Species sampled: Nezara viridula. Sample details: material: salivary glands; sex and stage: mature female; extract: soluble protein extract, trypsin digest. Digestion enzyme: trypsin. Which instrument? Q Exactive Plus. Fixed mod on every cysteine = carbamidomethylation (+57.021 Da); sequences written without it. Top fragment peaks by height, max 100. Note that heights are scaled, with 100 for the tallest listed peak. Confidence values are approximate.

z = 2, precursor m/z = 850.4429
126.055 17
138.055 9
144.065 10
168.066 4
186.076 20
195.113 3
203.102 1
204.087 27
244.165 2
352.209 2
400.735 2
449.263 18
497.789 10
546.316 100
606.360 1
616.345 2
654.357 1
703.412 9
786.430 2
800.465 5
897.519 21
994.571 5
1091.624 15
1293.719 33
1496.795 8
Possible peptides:
  TTPPPPPPPPAPK, carrying O-linked sugar of composition HexNAc2 (+406.159 Da) at an undetermined site - good
Fragment matches: 138.055 (ox HexNAc fragment); 144.065 (ox HexNAc fragment); 168.066 (ox HexNAc-2H2O); 186.076 (ox HexNAc-H2O); 195.113 (internal-PP); 203.102 (b2+); 204.087 (ox HexNAc); 244.165 (y2+); 352.209 (y7++); 400.735 (y8++); 449.263 (y9++); 497.789 (y10++); 546.316 (y11++); 606.360 (y6+); 703.412 (y7+); 800.465 (y8+); 897.519 (y9+); 994.571 (y10+); 1091.624 (y11+); 1293.719 (Y0+); 1496.795 (Y1+)